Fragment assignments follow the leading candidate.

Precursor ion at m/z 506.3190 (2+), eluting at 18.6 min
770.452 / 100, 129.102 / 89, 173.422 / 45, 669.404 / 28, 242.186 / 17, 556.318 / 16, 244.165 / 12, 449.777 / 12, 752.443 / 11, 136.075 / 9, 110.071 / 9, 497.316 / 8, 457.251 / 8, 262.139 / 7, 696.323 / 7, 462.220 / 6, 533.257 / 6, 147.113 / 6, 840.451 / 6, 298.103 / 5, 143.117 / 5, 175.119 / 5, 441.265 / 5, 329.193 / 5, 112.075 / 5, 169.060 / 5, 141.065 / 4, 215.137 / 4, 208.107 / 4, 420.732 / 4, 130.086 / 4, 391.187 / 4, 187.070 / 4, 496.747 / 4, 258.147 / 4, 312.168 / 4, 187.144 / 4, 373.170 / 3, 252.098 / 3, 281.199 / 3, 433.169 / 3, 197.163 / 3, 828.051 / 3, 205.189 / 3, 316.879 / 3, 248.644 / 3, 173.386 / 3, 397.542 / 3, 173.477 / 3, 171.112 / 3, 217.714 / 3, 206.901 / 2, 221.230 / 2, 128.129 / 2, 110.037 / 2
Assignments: y1 +R (175.119) | y3 +GP (329.193) | y4 +Q (457.251) | y5 +V (556.318) | y6 +L (669.404) | y7 +T (770.452) | y8^2 +K (449.777) | b2 +LK (242.186) | y3-NH3 (312.168) | y7-H2O (752.443) | y8-NH3^2 (441.265) | precursor-H2O^2 (497.316) | int(TL-CO) (187.144) | int(TL) (215.137)
Possible sequences:
#1 LKTLVQGPR | 99%
Chemical formula: C45H82N14O12
Theoretical neutral mass: 1010.6237 Da
Measured neutral mass: 1010.623 Da
Residues the ladder does not order: G7-P8

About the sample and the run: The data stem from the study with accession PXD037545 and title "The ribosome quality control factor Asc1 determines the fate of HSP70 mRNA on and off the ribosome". Sample source (organism): Saccharomyces cerevisiae. Sample conditions: strain: BY4741; material: cell lysate; genotype: Asc1-3xFLAG tagged; treatment: heat shock 42°C; time: 1 h; medium: YPD; extract: anti-FLAG immunoprecipitation. The proteins had been digested by trypsin. Instrument of acquisition: Orbitrap Fusion.